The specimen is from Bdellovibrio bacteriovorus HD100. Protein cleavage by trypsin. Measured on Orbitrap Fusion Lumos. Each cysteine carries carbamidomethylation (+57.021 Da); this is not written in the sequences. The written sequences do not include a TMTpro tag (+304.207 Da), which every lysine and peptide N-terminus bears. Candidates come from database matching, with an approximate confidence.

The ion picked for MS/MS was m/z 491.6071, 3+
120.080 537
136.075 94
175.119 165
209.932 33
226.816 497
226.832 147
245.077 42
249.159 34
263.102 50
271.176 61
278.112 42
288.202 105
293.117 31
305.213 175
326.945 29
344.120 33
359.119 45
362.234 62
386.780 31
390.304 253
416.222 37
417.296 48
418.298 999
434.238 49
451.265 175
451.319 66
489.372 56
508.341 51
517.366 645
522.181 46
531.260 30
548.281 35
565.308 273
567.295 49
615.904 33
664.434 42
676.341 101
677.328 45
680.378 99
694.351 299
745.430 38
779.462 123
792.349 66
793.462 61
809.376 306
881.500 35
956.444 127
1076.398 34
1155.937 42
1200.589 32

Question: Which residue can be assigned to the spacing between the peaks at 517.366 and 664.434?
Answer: Measured gap 147.068 versus residue mass 147.068: a match to phenylalanine (F).

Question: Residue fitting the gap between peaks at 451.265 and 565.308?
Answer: They sit 114.043 apart, and that matches asparagine (N) (residue mass 114.043).

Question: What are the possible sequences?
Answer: IVFDENYIR 99%

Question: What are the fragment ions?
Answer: [(120.080, "immonium F"), (136.075, "immonium Y"), (175.119, "y1"), (245.077, "int. DE"), (263.102, "int. FD"), (271.176, "y2-NH3"), (278.112, "int. NY"), (288.202, "y2"), (305.213, "whole tag"), (359.119, "int. DEN"), (390.304, "a1"), (418.298, "b1"), (434.238, "y3-NH3"), (451.265, "y3"), (489.372, "a2"), (517.366, "b2"), (522.181, "int. DENY"), (548.281, "y4-NH3"), (565.308, "y4"), (664.434, "b3"), (676.341, "y5-H2O"), (677.328, "y5-NH3"), (694.351, "y5"), (779.462, "b4"), (792.349, "y6-NH3"), (809.376, "y6"), (956.444, "y7")]

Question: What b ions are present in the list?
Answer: b1, b2, b3 and b4.

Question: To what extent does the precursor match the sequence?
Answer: Error -0.1 ppm vs. calculated m/z 491.6071.

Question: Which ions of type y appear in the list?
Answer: y1, y2, y3, y4, y5, y6 and y7.

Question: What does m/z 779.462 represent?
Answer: The ion at m/z 779.462 is b4, corresponding to the first 4 residues (IVFD), charge 1+.